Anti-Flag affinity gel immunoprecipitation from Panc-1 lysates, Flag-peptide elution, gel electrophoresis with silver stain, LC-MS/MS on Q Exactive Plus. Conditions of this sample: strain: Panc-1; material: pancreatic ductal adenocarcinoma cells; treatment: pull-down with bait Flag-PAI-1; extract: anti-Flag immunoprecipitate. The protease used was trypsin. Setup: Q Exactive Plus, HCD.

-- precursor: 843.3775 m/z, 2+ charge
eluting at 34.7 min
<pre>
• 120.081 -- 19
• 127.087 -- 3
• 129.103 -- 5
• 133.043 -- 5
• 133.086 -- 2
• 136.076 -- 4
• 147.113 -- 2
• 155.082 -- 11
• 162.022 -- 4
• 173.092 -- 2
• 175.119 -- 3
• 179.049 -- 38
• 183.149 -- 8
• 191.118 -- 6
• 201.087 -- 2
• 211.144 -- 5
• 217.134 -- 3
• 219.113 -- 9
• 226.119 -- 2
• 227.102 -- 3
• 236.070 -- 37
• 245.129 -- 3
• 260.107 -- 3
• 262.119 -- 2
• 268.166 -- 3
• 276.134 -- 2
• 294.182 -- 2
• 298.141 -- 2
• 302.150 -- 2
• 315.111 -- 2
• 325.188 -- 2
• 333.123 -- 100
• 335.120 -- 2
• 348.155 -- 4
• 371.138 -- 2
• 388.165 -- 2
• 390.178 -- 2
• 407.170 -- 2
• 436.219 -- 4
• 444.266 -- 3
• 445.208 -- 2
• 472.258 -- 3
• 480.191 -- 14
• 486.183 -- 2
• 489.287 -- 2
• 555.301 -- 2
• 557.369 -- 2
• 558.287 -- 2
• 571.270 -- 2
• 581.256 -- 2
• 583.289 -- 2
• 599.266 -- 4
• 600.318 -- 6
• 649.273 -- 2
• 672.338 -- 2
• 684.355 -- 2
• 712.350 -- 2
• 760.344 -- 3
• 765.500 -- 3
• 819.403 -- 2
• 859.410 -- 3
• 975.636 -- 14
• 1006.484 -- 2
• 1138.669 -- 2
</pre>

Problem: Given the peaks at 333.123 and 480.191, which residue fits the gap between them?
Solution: The gap equals 147.068 and corresponds to phenylalanine (F), which has a residue mass of 147.068.

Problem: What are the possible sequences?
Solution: FAEPIGGFQC[+57.0215]VFPGC[+57.0215] (prob. 0.99)

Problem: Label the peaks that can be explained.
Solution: 179.049 is y1; 236.070 is y2; 333.123 is y3; 480.191 is y4; 219.113 is b2; 348.155 is b3; 445.208 is b4; 558.287 is b5; 672.338 is b7; 819.403 is b8; 315.111 is y3-H2O; 191.118 is a2; 127.087 is int(PG-CO); 155.082 is int(PG); 173.092 is int(AE-CO); 183.149 is int(PI-CO); 201.087 is int(AE); 211.144 is int(PI); 217.134 is int(FP-CO); 227.102 is int(EP); 245.129 is int(FP); 260.107 is int(C[+57.0215]V); 262.119 is int(GGF); 268.166 is int(PIG); 276.134 is int(FQ); 298.141 is int(AEP); 302.150 is int(FPG); 325.188 is int(PIGG); 388.165 is int(QC[+57.0215]V); 390.178 is int(GGFQ); 472.258 is int(PIGGF); 600.318 is int(PIGGFQ); 120.081 is Imm-F; 133.043 is Imm-C(cam)

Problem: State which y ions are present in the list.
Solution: y1, y2, y3 and y4.

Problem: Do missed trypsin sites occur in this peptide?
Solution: None present.

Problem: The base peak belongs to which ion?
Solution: m/z 333.123 is labelled y3, which refers to the last 3 residues (PGC), charge 1+.